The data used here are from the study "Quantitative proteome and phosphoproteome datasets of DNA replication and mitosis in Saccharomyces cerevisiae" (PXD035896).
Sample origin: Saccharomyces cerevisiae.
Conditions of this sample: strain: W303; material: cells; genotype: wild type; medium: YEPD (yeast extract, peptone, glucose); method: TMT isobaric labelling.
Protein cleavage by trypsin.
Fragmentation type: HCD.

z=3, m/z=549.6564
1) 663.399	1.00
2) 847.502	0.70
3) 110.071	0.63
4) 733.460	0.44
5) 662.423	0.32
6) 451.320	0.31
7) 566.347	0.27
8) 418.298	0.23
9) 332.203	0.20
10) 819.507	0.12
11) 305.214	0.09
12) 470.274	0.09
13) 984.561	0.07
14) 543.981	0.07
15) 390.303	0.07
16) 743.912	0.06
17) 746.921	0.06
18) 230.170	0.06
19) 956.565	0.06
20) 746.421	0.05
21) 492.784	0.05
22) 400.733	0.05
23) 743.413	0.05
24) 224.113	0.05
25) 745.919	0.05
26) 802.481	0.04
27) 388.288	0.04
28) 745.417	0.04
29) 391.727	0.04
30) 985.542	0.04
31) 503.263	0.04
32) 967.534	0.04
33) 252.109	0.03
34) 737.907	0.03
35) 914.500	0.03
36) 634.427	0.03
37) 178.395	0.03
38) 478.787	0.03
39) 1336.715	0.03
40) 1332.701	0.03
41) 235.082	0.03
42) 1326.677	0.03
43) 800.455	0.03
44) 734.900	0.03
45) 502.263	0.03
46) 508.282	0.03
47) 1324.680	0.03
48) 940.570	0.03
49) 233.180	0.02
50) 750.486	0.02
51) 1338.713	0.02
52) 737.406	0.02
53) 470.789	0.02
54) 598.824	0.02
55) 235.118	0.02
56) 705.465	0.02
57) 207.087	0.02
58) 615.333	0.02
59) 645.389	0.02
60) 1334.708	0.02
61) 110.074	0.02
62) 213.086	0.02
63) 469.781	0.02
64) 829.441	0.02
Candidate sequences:
1. (+304.21)-IMLANHPDK(+304.21) (prob. 0.99)
Mods: a TMTpro tag on the N-terminus and a TMTpro tag on K9; Elemental formula: C61[13C]14H125N15[15N]4O19S; Calculated monoisotopic mass: 1645.9471 Da; Precursor error: +0.2 ppm; Matched intensity: 82%; Cleavages seen: 7 of 8; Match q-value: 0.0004; Source protein: Mitochondrial import inner membrane translocase subunit TIM14 (PAM18, Q07914); Position in protein: 136-144; Precursor neutral mass: 1645.947 Da; Order not shown by the fragments: M2-L3
What each peak is:
ion	m/z
imm H	110.071
internal-PD	213.086
internal-NH-CO	224.113
internal-HP	235.118
internal-NH	252.109
cleaved tag	305.214
y3++	332.203
a1+	390.303
y4-H2O++	391.727
y4++	400.733
b1+	418.298
y1+	451.320
b6++	492.784
p-NH3+++	543.981
y2+	566.347
b8++	598.824
y8++	615.333
a3+	634.427
y3-H2O+	645.389
b3+	662.423
y3+	663.399
a4+	705.465
b4+	733.460
y4+	800.455
a5+	819.507
b5+	847.502
y5+	914.500
a6+	956.565
b6-NH3+	967.534
b6+	984.561
y6+	985.542